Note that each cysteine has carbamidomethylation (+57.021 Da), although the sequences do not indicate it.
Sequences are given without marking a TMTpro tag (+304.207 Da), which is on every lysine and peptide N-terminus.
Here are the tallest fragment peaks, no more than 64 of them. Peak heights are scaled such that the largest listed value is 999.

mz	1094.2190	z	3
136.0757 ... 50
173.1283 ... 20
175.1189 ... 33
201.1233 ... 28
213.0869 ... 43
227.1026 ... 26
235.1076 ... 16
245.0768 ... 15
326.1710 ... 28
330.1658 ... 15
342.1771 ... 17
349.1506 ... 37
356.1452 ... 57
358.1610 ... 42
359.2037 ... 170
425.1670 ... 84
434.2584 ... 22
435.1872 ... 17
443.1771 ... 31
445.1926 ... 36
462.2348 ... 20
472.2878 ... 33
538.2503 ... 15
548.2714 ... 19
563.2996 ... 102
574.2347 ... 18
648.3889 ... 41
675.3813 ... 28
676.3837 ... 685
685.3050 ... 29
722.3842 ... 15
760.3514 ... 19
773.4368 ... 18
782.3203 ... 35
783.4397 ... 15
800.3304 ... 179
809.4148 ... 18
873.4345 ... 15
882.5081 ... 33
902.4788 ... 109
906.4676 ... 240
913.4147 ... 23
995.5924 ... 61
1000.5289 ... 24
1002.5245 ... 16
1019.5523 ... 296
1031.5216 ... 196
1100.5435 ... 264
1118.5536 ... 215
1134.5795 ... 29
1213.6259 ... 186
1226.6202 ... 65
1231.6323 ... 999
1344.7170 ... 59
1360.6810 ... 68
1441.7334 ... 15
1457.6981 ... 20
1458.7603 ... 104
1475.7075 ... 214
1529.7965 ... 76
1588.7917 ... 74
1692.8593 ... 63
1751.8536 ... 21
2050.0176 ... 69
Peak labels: 136.0757 -> Y immonium; 173.1283 -> internal-SI-CO; 175.1189 -> y1; 201.1233 -> internal-SI; 213.0869 -> internal-PD; 227.1026 -> internal-PE; 235.1076 -> internal-YA; 245.0768 -> internal-ED; 326.1710 -> internal-IPD; 330.1658 -> internal-ESI; 342.1771 -> y3-NH3; 349.1506 -> internal-YAN; 356.1452 -> internal-PEE; 358.1610 -> internal-IED; 359.2037 -> y3; 434.2584 -> b1; 435.1872 -> internal-PSSY; 443.1771 -> internal-PEES; 445.1926 -> internal-SIED; 462.2348 -> internal-IYAN; 472.2878 -> y4; 548.2714 -> internal-PSSYI; 563.2996 -> b2; 648.3889 -> a3; 676.3837 -> b3; 685.3050 -> internal-PEESIE; 722.3842 -> y6; 773.4368 -> b4; 809.4148 -> y7; 902.4788 -> b5; 906.4676 -> y8; 1002.5245 -> y9-NH3; 1019.5523 -> y9; 1031.5216 -> b6; 1100.5435 -> b7-H2O; 1118.5536 -> b7; 1134.5795 -> y10; 1213.6259 -> b8-H2O; 1231.6323 -> b8; 1344.7170 -> y12; 1360.6810 -> b9; 1441.7334 -> y13-NH3; 1457.6981 -> b10-H2O; 1458.7603 -> y13; 1475.7075 -> b10; 1529.7965 -> y14; 1588.7917 -> b11; 1692.8593 -> y15; 1751.8536 -> b12; 2050.0176 -> b15
Peptide: EEIPEESIEDIYANIPDLPSSYIPSR (high)
Modified residues: only the fixed ones | Precursor mass error: -0.2 ppm | Intensity explained: 89% | Backbone bonds with an ion: 23 of 25 | Protein: Palmdelphin (Palmd, Q4KM62) | Position in protein: 129-154

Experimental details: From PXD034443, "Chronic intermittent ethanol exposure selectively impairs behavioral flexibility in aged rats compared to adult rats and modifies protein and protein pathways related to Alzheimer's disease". In terms of species, the sample is from Rattus norvegicus. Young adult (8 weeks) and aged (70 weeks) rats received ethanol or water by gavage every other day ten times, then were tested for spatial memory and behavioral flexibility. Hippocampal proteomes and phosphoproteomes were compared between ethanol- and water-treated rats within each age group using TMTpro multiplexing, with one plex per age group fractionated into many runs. Experimental condition: material: hippocampus; time: young adult (8 weeks old at start); tmt mix: ethanol gavage and water gavage rats; fraction: 13. The digest was prepared with trypsin. Recorded on Q Exactive HF.